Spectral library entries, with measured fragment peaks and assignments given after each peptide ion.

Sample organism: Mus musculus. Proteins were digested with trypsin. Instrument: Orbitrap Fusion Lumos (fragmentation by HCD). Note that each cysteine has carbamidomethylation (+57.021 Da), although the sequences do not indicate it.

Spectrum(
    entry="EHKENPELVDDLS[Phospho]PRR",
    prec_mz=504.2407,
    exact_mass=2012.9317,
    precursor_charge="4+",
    mz_values=[173.092,175.118,178.243,185.164,214.640,215.139,221.103,227.102,249.097,263.148,267.109,272.171,305.693,359.167,363.206,368.176,377.193,409.693,411.245,412.205,420.720,420.895,423.220,423.691,426.898,436.875,440.547,446.551,446.887,451.984,455.239,456.888,460.232,464.239,470.254,471.239,471.556,475.242,477.564,480.238,480.736,483.568,484.777,487.225,506.230,520.591,526.264,526.796,582.311,591.315,603.255,606.806,614.783,620.277,638.288,639.843,671.328,708.391,715.849,795.412,840.441,864.395,941.465,1269.650],
    intensity_values=[0.10,0.19,0.06,0.11,0.15,0.06,0.07,0.13,0.13,0.05,0.06,0.16,0.58,0.06,0.26,0.07,0.05,0.09,0.06,0.05,0.28,0.09,0.10,0.12,0.20,0.05,0.05,0.05,0.07,0.07,0.19,0.08,0.15,0.05,0.50,0.06,0.05,0.07,0.16,0.05,0.31,0.19,0.05,0.06,0.06,0.10,0.10,1.00,0.19,0.25,0.09,0.13,0.07,0.10,0.05,0.06,0.08,0.09,0.06,0.05,0.06,0.06,0.05,0.05],
    annotation=["","y(1)","","","y(3)++","y(3)++ iso1","","internal-PE","b(2)-H2O","","b(2)","","y(5)-H3PO4++","b(6)-H2O++","y(6)-H3PO4++","b(6)++","b(3)-H2O","","y(3)-NH3","","y(7)-H3PO4++","","","b(7)-H2O++","","","","","","","","","","","y(8)-H3PO4++","","","","","b(8)-H2O++","","","","","b(4)-H2O","","","y(9)-H3PO4++","","y(10)-H3PO4++","","","","b(5)-H2O","b(5)","y(11)-H3PO4++","","","","","y(7)-H3PO4","b(7)","",""]
)
Estimated probability: 99%